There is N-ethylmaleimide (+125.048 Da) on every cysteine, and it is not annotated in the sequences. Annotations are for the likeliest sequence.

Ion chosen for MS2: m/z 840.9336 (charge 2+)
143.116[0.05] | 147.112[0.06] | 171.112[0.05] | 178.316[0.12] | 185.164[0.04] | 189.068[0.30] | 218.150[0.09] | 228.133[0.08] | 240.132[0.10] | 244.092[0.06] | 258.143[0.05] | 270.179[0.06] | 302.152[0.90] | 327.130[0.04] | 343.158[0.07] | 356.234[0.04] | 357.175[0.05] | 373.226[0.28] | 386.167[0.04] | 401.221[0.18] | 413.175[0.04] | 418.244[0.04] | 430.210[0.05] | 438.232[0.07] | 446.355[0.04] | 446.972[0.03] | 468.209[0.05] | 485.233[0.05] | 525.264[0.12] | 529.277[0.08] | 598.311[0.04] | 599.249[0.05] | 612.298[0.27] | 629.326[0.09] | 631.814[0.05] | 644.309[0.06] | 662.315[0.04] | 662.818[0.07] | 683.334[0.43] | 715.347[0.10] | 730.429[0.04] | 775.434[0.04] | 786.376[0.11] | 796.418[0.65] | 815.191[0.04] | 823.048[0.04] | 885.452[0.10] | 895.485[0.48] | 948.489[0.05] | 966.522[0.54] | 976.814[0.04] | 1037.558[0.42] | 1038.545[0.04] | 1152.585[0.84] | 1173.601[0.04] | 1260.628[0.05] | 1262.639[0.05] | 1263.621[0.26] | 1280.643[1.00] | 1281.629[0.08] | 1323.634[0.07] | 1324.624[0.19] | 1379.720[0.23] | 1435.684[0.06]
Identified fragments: 143.12 (internal GL-CO), 147.11 (y1), 171.11 (internal GL), 189.07 (b2), 218.15 (y2), 228.13 (internal VQ), 244.09 (internal QD), 270.18 (internal GLV), 302.15 (b3), 343.16 (internal VQD), 357.18 (internal DAAV), 373.23 (a4), 386.17 (internal QDAA), 401.22 (b4), 438.23 (y4), 525.26 (y5), 529.28 (b5), 612.30 (y6), 631.81 (y13-H2O++), 644.31 (b6), 683.33 (y7), 715.35 (b7), 786.38 (b8), 796.42 (y8), 885.45 (b9), 895.49 (y9), 966.52 (y10), 1037.56 (y11), 1152.59 (y12), 1262.64 (y13-H2O), 1263.62 (y13-NH3), 1280.64 (y13), 1379.72 (y14)
Call: MGLVQDAAVLASSGYAK - very strong, 99%
Mods: none
Mass error: -1.6 ppm
Explained intensity: 82%
Bond coverage: 14 of 16
Precursor neutral mass: 1679.853 Da

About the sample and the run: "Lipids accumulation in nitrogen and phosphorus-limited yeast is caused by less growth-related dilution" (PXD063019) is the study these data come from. The study's record names Yarrowia lipolytica and Rhodotorula toruloides. The sample: strain: IFO0880; material: cells; method: label-free data-dependent acquisition, Orbitrap Fusion Lumos. Peptides were generated by digestion with trypsin. Fragmentation was done with HCD.